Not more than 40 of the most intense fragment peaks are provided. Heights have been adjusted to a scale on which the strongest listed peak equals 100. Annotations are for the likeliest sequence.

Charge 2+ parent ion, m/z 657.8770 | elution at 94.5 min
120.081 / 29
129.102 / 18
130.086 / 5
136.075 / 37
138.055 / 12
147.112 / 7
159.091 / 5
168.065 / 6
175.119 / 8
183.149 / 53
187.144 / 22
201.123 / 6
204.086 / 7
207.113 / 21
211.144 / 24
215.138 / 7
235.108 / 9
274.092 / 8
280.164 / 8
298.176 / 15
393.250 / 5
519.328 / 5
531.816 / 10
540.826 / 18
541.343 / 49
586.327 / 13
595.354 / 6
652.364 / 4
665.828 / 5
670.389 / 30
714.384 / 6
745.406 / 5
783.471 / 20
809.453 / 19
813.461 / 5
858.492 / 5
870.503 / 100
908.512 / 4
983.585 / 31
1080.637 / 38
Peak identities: [(175.119, "y1 +R"), (541.343, "y5"), (670.389, "y6 +E"), (783.471, "y7 +I"), (870.503, "y8 +S"), (983.585, "y9 +L"), (1080.637, "y10 +P"), (540.826, "y10++"), (235.108, "b2 +AY"), (531.816, "y10-H2O++"), (207.113, "a2"), (183.149, "internal-PL-CO"), (201.123, "internal-LS"), (211.144, "internal-PL"), (280.164, "internal-PLS-H2O"), (298.176, "internal-PLS"), (136.075, "imm(Y)")]
Candidates, best first: {"AYPLSIEPIGVR": "99%"}
Mods: none
Formula: C61H99N15O17
Theoretical neutral mass: 1313.7343 Da
Error: +3.9 ppm
Matched intensity: 69%
Bond coverage: 7 of 11
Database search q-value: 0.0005
Protein: Ceruloplasmin (CP, P00450)
Organism: Homo sapiens
Measured neutral mass: 1313.739 Da
Residues whose order the peaks leave open: A1-Y2, P8-V11

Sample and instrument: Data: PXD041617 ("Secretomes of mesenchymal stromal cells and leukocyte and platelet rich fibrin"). The biological source of the sample is Homo sapiens. Sample conditions: material: L-PRF conditioned medium; extract: conditioned medium, 3 kDa ultrafiltration. Cleavage enzyme: trypsin. Instrument: LTQ Orbitrap Elite, HCD.